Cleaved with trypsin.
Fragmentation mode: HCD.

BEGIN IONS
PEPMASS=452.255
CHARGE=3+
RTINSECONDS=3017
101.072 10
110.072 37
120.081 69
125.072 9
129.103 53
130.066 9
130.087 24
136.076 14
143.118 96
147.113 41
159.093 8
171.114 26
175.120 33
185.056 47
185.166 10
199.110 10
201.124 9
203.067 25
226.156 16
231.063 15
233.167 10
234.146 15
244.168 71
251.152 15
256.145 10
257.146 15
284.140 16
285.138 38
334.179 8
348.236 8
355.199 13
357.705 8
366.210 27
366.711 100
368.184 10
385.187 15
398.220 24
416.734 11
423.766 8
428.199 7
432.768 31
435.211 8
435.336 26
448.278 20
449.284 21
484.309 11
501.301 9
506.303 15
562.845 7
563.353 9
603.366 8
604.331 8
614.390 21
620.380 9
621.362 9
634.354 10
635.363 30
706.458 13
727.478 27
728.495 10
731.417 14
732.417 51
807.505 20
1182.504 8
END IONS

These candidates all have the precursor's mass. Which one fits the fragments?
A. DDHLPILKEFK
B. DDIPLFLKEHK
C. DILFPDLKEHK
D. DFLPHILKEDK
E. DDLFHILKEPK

E, i.e. DDLFHILKEPK. Matches (b and y ions) = 3 for A, 4 for B, 1 for C, 1 for D and 10 for E.

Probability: 90%
Assignments: 110.07 Imm-H, 120.08 Imm-F, 129.10 y1-H2O, 130.09 y1-NH3, 147.11 y1, 203.07 a2, 226.16 y2-H2O, 231.06 b2, 244.17 y2, 251.15 y4++, 355.20 y3-H2O, 398.22 int. LFH, 423.77 y7-H2O++, 432.77 y7++, 501.30 y4, 506.30 y8++, 562.85 y9++, 563.35 y9++ isotope, 614.39 y5, 727.48 y6